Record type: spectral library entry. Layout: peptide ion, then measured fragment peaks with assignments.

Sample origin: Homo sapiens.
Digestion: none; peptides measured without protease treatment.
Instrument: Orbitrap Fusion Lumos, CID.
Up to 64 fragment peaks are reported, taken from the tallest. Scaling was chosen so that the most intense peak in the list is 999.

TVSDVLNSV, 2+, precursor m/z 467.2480
151.081:14 / 173.128:48 (a2) / 178.262:51
201.123:49 (b2) / 202.082:16 (internal NS) / 205.118:38 (y2)
232.129:31 / 233.149:16 / 301.150:23 (y3-H2O)
302.133:20 (y3-NH3) / 319.160:130 (y3) / 345.211:18
387.083:112 / 403.180:21 (b4) / 408.707:30
414.234:19 (y4-H2O) / 415.217:57 (y4-NH3) / 416.251:14
417.253:24 / 432.245:143 (y4) / 446.261:27
447.719:17 / 448.749:10 / 449.104:12
449.142:16 / 449.178:35 / 449.211:22
449.241:77 / 449.309:22 / 449.737:49
484.240:54 (b5-H2O) / 488.235:31 / 502.250:179 (b5)
516.267:23 / 517.269:25 / 547.332:999
578.652:14 / 578.988:25 / 587.302:13
588.306:23 / 597.323:39 (b6-H2O) / 615.334:160 (b6)
700.385:14 / 701.400:38 / 702.394:13
711.367:12 (b7-H2O) / 712.352:20 (b7-NH3) / 715.362:135 (y7-H2O)
716.356:51 / 717.349:11 / 729.377:67 (b7)
733.373:45 (y7) / 769.388:14 / 798.400:17 (b8-H2O)
802.395:18 / 815.435:18 / 816.409:57 (b8)
Posterior probability: 99%

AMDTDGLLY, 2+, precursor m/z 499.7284
147.044:13 / 151.083:24 / 165.054:80
178.258:35 / 182.081:293 (y1) / 219.133:20
295.164:220 (y2) / 318.111:23 (b3) / 368.860:23
369.195:12 / 374.192:23 / 399.222:14 (internal DGLL)
406.735:24 / 408.249:13 (y3) / 409.191:23
416.229:20 / 419.158:62 (b4) / 433.713:15
434.219:15 / 464.268:32 / 465.270:61 (y4)
472.771:14 / 478.175:13 / 479.417:19
481.719:21 / 481.777:29 / 502.738:11
504.127:11 / 505.721:12 / 506.290:15
506.352:12 / 506.554:15 / 511.016:13
513.876:11 / 519.024:14 / 519.074:11
524.111:12 / 529.314:30 / 530.509:13
531.275:12 / 534.185:86 (b5) / 534.907:12
536.412:12 / 537.218:13 / 548.795:10
576.868:11 / 580.295:58 (y5) / 591.206:22 (b6)
633.292:24 / 642.398:21 / 681.346:31 (y6)
682.341:12 / 686.280:32 (b7-H2O) / 687.400:13
704.291:302 (b7) / 743.448:15 / 767.361:15
778.416:12 / 779.413:61 / 796.373:23 (y7)
799.364:145 (b8-H2O) / 817.375:999 (b8) / 830.475:39
866.428:41
Posterior probability: 99%

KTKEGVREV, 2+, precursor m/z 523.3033
151.085:657 / 154.201:52 / 177.643:65
178.254:473 / 178.264:799 / 212.139:72 (b2-H2O)
230.150:92 (b2) / 245.531:62 / 283.048:268
299.182:67 / 301.059:125 / 358.243:69 (b3)
403.232:117 (y3) / 408.733:255 (y7++) / 426.021:78
450.249:237 (y8-H2O++) / 459.255:588 (y8++) / 464.764:152 (b8++)
469.277:123 (b4-H2O) / 473.769:631 / 483.771:95
492.282:116 / 494.142:78 / 495.221:82
504.816:108 / 505.291:117 / 505.786:337
505.850:87 / 507.102:685 / 540.915:149
541.884:84 / 559.320:806 (y5) / 608.942:86
688.363:976 (y6) / 816.457:969 (y7) / 834.240:81
858.406:81 / 899.493:288 (y8-H2O) / 917.506:999 (y8)
Posterior probability: 99%